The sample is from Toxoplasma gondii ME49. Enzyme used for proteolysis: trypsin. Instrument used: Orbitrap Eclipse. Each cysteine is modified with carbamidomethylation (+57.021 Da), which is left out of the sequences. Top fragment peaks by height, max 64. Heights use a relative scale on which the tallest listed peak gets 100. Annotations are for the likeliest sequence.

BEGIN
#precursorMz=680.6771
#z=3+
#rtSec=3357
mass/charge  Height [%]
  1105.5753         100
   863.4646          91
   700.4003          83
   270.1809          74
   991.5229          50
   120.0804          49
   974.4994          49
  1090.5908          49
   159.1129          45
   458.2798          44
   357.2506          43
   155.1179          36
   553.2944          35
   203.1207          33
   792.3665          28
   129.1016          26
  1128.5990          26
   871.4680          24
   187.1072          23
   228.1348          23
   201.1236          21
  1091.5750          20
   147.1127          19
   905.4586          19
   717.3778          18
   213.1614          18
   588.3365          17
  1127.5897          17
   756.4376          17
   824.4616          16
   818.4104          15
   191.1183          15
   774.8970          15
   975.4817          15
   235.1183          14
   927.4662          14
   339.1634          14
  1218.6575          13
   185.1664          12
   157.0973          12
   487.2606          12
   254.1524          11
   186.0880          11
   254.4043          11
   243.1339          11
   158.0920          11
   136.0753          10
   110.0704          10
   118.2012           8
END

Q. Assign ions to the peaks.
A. y4 (458.2798); y7 +QAV (756.4376); y8 +D (871.4680); y10 +PH (1105.5753); y10²⁺ (553.2944); y11 +L (1218.6575); y13²⁺ +SQ (717.3778); y14²⁺ +D (774.8970); y15²⁺ +S (818.4104); y17²⁺ +FA (927.4662); b2 +SV (187.1072); y1-NH3 (158.0920); a2 (159.1129); Imm-H (110.0704); Imm-F (120.0804)

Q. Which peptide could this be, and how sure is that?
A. {"SVFASDSQLPHDQAVPVSR": "99%"}

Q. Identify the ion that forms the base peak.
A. m/z: 1105.5753 | Ion: y10 | Description: the last 10 residues (PHDQAVPVSR), charge 1+